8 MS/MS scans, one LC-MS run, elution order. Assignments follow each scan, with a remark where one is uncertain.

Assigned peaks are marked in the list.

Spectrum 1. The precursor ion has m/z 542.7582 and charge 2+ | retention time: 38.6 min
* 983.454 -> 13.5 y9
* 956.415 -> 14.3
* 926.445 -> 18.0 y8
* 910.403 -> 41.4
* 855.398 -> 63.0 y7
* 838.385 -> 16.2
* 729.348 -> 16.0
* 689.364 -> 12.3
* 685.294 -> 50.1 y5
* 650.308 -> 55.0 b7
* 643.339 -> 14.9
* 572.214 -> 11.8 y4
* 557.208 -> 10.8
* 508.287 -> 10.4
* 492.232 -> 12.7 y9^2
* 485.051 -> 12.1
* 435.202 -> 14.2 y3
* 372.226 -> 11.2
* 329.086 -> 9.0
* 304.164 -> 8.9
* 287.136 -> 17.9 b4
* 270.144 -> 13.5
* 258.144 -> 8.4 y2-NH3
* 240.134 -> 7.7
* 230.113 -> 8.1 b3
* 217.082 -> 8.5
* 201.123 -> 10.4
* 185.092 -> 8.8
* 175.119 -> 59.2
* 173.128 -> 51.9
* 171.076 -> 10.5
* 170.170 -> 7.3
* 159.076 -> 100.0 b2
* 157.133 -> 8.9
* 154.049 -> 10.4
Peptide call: TGAGILDC[Carbamidomethyl]QK and a sodium ion in place of a proton (+21.982 Da), position not fixed by the fragments
Est. probability: 90%

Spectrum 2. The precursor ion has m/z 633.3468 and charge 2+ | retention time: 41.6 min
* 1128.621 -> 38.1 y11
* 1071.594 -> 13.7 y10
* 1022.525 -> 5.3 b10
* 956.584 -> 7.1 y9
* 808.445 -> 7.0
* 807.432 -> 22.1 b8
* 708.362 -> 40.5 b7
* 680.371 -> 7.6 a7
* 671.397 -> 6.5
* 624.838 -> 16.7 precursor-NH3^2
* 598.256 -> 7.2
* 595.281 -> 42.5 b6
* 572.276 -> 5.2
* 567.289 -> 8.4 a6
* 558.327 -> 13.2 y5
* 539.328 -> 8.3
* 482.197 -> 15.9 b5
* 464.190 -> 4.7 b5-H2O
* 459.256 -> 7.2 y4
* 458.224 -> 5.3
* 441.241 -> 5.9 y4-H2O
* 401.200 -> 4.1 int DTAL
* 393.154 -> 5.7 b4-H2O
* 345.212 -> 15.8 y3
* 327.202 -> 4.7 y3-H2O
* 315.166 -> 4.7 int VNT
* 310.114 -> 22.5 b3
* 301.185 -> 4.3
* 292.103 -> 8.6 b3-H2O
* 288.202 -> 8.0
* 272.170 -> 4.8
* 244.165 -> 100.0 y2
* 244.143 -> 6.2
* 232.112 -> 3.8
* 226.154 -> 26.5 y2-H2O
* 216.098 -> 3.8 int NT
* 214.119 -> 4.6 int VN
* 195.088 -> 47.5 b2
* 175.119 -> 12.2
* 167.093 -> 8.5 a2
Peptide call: HGDTALIVNTPK
Est. probability: 99%

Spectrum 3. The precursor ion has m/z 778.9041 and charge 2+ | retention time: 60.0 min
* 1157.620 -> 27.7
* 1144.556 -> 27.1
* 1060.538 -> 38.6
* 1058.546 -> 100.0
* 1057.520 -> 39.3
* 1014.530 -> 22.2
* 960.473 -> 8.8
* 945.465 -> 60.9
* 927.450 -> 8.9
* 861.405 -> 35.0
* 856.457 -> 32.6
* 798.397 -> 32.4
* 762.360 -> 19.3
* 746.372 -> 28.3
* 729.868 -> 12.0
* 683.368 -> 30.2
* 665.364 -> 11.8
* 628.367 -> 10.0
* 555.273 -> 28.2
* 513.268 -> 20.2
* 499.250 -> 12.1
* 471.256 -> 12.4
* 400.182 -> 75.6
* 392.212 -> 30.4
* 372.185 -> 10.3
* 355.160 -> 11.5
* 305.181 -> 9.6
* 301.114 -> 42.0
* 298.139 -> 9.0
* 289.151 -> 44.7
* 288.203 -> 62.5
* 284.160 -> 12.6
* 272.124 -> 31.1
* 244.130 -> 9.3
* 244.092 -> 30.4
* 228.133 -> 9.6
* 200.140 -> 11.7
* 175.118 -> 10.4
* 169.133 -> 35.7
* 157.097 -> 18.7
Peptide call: no peptide assigned

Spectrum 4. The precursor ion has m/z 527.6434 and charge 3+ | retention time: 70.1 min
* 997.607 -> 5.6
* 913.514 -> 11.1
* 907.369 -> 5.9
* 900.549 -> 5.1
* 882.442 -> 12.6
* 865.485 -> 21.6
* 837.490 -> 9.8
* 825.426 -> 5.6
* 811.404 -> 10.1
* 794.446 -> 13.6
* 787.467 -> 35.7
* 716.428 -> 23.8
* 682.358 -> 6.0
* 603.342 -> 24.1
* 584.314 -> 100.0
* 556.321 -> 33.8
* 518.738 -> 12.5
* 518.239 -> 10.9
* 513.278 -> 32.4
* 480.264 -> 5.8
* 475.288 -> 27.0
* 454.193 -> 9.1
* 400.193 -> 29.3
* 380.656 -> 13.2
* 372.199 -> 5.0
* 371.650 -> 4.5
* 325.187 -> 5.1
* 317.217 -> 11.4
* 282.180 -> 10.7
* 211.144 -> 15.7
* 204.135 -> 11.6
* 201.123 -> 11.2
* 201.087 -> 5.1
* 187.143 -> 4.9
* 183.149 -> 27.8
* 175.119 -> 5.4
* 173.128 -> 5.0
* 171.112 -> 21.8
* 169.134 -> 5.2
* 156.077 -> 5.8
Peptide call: unassigned

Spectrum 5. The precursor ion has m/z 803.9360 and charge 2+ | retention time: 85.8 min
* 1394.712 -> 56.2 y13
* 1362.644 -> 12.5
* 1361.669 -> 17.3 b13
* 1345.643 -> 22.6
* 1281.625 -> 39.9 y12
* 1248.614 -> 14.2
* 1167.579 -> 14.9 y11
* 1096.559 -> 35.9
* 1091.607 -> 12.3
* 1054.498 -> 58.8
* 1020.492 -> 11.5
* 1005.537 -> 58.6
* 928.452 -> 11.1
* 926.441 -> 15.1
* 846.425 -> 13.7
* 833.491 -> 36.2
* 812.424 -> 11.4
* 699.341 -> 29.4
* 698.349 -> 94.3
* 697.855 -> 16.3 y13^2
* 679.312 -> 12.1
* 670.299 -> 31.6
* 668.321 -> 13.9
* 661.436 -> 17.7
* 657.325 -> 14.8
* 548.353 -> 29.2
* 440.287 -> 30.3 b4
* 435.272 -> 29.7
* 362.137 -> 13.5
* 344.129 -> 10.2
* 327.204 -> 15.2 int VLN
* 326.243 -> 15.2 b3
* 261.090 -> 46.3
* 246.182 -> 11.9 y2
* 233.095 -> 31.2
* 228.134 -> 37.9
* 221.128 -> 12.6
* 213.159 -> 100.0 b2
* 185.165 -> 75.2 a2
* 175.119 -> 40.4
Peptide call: IVLNVGMGEAIQNVK with a sodium ion in place of a proton (+21.982 Da) (unlocalised)
Est. probability: 40%

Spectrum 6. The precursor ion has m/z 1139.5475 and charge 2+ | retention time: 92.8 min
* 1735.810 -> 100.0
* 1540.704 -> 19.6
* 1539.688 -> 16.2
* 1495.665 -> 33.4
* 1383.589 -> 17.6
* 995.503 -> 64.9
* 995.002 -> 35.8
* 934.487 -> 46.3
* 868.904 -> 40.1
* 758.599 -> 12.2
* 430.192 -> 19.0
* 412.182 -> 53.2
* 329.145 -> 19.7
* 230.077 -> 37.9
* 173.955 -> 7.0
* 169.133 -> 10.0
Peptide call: not identified

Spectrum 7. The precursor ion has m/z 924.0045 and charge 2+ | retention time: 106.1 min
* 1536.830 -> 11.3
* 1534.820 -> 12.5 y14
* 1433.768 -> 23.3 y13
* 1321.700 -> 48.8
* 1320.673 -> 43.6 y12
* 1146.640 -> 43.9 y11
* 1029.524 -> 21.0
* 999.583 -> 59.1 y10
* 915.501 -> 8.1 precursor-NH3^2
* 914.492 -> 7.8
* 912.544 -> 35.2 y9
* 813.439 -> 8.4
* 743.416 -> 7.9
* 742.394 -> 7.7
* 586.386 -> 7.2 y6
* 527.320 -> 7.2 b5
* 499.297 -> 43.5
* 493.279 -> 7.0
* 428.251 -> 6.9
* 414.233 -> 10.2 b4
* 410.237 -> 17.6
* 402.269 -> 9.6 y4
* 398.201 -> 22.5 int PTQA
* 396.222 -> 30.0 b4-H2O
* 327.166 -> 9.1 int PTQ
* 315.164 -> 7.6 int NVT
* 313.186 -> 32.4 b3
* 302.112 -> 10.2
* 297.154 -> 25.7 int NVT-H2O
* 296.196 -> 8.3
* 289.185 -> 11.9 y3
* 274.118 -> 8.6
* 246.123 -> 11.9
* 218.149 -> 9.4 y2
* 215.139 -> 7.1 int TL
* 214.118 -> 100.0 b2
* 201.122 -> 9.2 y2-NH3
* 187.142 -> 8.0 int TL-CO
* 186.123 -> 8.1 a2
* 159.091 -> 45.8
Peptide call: VNVTLC[Propionamide]FSPTQALLAAK
Est. probability: 90%

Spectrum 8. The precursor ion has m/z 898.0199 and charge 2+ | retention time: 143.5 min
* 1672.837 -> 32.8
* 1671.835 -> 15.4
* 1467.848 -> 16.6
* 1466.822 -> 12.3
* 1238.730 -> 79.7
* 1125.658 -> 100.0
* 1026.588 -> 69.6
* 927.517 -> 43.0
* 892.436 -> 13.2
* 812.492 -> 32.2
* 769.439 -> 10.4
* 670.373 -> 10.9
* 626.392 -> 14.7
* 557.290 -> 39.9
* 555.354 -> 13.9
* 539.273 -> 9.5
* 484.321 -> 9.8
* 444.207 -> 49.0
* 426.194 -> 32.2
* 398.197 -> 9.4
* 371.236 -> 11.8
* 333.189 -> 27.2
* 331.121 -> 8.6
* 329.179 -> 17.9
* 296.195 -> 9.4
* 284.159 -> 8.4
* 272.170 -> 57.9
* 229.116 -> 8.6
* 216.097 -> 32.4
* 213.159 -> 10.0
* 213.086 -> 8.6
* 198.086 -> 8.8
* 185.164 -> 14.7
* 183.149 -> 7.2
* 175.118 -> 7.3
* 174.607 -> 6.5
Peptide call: no confident match

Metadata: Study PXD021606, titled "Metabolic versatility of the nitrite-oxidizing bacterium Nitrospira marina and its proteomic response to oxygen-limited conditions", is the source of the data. Source species: Nitrospira marina Nb-295. Sample details: strain: Nb-295; material: cells. Protein digestion was performed with trypsin. Data acquired on Q Exactive.